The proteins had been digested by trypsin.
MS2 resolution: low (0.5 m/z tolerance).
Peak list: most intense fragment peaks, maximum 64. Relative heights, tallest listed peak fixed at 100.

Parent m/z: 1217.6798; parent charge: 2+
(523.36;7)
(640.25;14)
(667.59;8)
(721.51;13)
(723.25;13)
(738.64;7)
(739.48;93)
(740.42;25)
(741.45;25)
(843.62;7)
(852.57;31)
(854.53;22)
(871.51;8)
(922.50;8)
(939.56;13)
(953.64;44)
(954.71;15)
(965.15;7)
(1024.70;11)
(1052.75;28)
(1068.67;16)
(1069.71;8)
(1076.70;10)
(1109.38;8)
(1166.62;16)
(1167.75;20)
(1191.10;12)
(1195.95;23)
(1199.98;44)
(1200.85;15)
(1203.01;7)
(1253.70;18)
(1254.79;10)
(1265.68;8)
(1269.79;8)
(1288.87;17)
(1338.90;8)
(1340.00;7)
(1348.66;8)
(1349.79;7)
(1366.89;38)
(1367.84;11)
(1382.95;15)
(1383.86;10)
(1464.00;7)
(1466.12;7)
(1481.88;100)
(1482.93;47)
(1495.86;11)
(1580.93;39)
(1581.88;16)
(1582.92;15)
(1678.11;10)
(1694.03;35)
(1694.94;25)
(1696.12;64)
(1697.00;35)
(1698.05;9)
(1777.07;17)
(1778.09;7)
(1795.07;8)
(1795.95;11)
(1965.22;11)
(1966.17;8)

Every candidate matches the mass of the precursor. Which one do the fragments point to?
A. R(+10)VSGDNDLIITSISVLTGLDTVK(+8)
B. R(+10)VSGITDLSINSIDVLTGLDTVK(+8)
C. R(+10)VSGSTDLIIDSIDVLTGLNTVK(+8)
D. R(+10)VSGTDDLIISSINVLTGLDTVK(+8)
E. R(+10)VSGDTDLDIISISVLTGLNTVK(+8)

Candidate B: R(+10)VSGITDLSINSIDVLTGLDTVK(+8). Matched b and y ion counts: 10 for A, 22 for B, 14 for C, 12 for D and 12 for E.

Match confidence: almost certain
Peak identities:
b5+	523.36
b7-H2O+	721.51
b7+	739.48
b7+ isotope	740.42
y7+	741.45
b8+	852.57
y8+	854.53
b9-NH3+	922.50
b9+	939.56
y9+	953.64
y9+ isotope	954.71
a10+	1024.70
b10+	1052.75
y10+	1068.67
y10+ isotope	1069.71
b11+	1166.62
b12+	1253.70
b12+ isotope	1254.79
b13+	1366.89
b13+ isotope	1367.84
y13+	1382.95
y13+ isotope	1383.86
b14-H2O+	1464.00
b14+	1481.88
b14+ isotope	1482.93
y14+	1495.86
b15+	1580.93
b15+ isotope	1581.88
y15+	1582.92
y16-H2O+	1678.11
b16+	1694.03
b16+ isotope	1694.94
y16+	1696.12
y16+ isotope	1697.00
b17-H2O+	1777.07
b17+	1795.07
b17+ isotope	1795.95
b19+	1965.22
b19+ isotope	1966.17